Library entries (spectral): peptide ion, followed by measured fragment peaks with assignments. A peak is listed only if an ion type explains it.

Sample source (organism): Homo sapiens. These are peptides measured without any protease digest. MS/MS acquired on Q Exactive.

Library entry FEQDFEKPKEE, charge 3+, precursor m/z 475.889
[120.081,100] imm(F)
[130.050,5] y1-H2O
[148.061,6] y1
[203.103,12] y3++
[249.123,14] a2
[259.092,5] y2-H2O
[277.120,5] b2
[337.189,1] internal EKP-H2O
[355.198,3] internal EKP
[371.195,5] y6-H2O++
[405.201,4] y3
[483.293,2] internal EKPK
[484.235,2] y4-H2O
[502.192,2] b4-H2O
[502.252,21] y4
[612.343,4] y5-H2O
[630.353,7] y5
[741.380,3] y6-H2O
[759.395,5] y6
[906.455,7] y7
[1021.480,5] b8
[1131.525,7] y9-H2O
Confidence: secure